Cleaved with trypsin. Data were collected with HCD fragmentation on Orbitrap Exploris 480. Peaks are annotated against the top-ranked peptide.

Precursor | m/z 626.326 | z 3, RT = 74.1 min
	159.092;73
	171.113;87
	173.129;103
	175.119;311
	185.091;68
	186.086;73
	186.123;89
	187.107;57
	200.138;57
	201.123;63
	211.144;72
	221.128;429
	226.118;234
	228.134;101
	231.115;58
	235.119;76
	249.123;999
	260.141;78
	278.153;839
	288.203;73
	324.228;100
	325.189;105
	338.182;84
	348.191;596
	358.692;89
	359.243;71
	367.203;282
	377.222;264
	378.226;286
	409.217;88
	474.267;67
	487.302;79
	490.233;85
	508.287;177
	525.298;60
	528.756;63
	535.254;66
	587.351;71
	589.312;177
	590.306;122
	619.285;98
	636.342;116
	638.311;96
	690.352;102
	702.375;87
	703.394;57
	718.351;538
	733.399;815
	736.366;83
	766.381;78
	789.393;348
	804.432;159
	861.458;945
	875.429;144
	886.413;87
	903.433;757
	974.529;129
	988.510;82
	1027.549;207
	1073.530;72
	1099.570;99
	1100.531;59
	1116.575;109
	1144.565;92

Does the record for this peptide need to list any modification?
Modifications to report: none.

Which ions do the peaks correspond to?
171.113 IG internal
175.119 y1
186.086 AN internal
200.138 NI-CO internal
226.118 PQ internal
228.134 NI internal
325.189 PQV internal
338.182 y2
358.692 y6-NH3++
367.203 y6++
409.217 y3
490.233 b4
508.287 y4
528.756 b10-NH3++
589.312 b5
636.342 y5
690.352 a6
718.351 b6
733.399 y6
789.393 b7
804.432 y7
861.458 y8
886.413 b8-NH3
903.433 b8
974.529 y9
1073.530 b10
1116.575 a11
1144.565 b11

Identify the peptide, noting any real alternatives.
REFGVEANIGAPQVAYR
Match confidence: near certain

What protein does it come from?
Elongation factor G 1 (fusA1, Q1LI29), residues 475 to 491.

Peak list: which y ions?
y1, y2, y3, y4, y5, y6, y7, y8 and y9.